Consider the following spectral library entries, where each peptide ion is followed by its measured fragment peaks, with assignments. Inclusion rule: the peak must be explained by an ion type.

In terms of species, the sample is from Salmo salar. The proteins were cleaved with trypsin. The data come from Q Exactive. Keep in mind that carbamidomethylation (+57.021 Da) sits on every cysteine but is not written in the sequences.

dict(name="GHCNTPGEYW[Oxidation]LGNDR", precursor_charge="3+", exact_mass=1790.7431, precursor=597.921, msms=[(195.088, 0.22, "b2"), (273.117, 0.05, "y2-NH3"), (284.124, 0.17, "int PGE"), (355.118, 0.13, "b3"), (366.144, 0.05, "int YW[Oxidation]"), (376.127, 0.04, "int CNT"), (444.183, 0.10, "y4-NH3"), (461.209, 1.00, "y4"), (469.160, 0.05, "b4"), (552.198, 0.13, "b5-H2O"), (557.263, 0.06, "y5-NH3"), (570.211, 0.15, "b5"), (574.295, 0.76, "y5"), (776.365, 0.41, "y6"), (835.311, 0.11, "b8-H2O"), (853.323, 0.06, "b8"), (939.427, 0.11, "y7"), (940.436, 0.12, "y7 13C"), (998.364, 0.05, "b9-H2O"), (1016.382, 0.17, "b9"), (1125.491, 0.04, "y9")])
Confidence in the match: 0.90

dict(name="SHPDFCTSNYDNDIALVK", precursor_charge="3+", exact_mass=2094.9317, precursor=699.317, msms=[(185.129, 0.11, "int IA"), (213.087, 0.29, "int PD"), (225.098, 1.00, "b2"), (246.181, 0.24, "y2"), (298.213, 0.08, "int IAL"), (359.264, 0.18, "y3"), (360.155, 0.28, "int PDF"), (430.303, 0.27, "y4"), (437.179, 0.22, "b4"), (543.386, 0.17, "y5"), (556.250, 0.10, "a5"), (584.247, 0.36, "b5"), (658.409, 0.11, "y6"), (744.268, 0.14, "b6"), (756.864, 0.11, "y13²⁺"), (772.452, 0.30, "y7"), (827.303, 0.10, "b7-H2O"), (887.488, 0.52, "y8"), (1046.399, 0.10, "b9"), (1050.542, 0.08, "y9")])
Confidence in the match: 0.99

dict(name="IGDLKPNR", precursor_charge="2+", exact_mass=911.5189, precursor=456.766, msms=[(175.119, 0.79, "y1"), (286.139, 0.49, "b3"), (314.201, 0.20, "y5²⁺"), (386.213, 1.00, "y3"), (400.223, 0.25, "y7²⁺"), (514.310, 0.39, "y4"), (627.389, 0.13, "y5"), (799.440, 0.61, "y7")])
Confidence in the match: 0.99